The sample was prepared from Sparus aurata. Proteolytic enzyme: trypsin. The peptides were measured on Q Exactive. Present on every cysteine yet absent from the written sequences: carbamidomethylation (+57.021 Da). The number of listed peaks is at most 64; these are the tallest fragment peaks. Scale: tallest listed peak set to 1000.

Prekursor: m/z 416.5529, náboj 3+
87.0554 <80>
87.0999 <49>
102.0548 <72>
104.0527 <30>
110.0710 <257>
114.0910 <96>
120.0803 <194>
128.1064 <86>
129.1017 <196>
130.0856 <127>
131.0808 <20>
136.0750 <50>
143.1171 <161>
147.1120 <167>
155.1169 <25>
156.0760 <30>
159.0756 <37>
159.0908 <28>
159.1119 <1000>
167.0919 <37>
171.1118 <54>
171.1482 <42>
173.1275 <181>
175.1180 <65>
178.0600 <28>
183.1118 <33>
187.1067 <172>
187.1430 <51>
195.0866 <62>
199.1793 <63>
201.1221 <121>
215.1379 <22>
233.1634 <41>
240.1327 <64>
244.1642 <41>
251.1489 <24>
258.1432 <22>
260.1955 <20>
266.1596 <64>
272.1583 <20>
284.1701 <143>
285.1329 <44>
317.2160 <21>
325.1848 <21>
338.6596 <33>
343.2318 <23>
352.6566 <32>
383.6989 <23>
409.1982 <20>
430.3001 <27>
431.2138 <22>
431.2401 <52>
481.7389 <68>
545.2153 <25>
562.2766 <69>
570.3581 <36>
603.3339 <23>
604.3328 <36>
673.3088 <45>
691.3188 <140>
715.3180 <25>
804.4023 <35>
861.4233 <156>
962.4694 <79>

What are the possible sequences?
1) SVVTGIEMFHK	confident

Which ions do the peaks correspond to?
159.1119 is a2, 110.0710 is immonium H, 129.1017 is y1-H2O, 120.0803 is immonium F, 173.1275 is int VT-CO, 187.1067 is b2, 147.1120 is y1, 143.1171 is int GI-CO, 861.4233 is y7, 284.1701 is y2, 691.3188 is y5, 130.0856 is y1-NH3, 201.1221 is int VT, 962.4694 is y8, 102.0548 is immonium E, 562.2766 is y4, 481.7389 is y8²⁺, 240.1327 is int VTG-H2O, 266.1596 is y2-H2O, 171.1118 is int GI, 431.2401 is y3, 673.3088 is y5-H2O, 285.1329 is int FH, 159.0756 is int TG, 804.4023 is y6, 183.1118 is int VT-H2O, 104.0527 is immonium M, 545.2153 is int EMFH, 258.1432 is int VTG, 431.2138 is y7²⁺, 131.0808 is int TG-CO, 272.1583 is int TGI

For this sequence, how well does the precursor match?
Against the calculated m/z of 416.5533, the error is -0.9 ppm.

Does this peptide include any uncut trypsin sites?
None present.